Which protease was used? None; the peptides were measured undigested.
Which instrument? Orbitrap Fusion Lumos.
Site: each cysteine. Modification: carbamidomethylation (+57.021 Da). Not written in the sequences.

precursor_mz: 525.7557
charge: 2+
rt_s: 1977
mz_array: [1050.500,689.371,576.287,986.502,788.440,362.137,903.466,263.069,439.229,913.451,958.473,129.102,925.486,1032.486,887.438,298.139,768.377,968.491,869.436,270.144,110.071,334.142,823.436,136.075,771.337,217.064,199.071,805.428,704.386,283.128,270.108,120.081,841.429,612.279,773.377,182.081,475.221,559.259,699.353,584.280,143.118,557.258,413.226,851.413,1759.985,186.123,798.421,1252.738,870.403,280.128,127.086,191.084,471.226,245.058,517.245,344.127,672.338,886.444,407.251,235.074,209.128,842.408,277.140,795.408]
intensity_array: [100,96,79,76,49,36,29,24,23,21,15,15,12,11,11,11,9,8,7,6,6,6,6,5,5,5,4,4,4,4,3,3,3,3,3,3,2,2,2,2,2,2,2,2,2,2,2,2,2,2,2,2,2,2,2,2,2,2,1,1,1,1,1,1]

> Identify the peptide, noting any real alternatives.
M[Oxidation]DVLHRTY
Certainty: 0.99

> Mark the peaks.
1050.500  precursor
689.371  y5
576.287  y4
788.440  y6
362.137  b3
903.466  y7
263.069  b2
439.229  y3
298.139  b3-CH4SO
768.377  b6
869.436  b7
110.071  Imm-H
334.142  a3
136.075  Imm-Y
199.071  b2-CH4SO
805.428  b7-CH4SO
704.386  b6-CH4SO
283.128  y2
841.429  a7
612.279  b5
182.081  y1
475.221  b4
559.259  y4-NH3
851.413  b7-H2O
245.058  b2-H2O
517.245  precursor-NH3 2+
344.127  b3-H2O
672.338  y5-NH3
886.444  y7-NH3
407.251  internal-LHR
235.074  a2

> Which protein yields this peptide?
Oxysterol-binding protein-related protein 3 (OSBPL3, Q9H4L5, Homo sapiens), residues 243 to 250.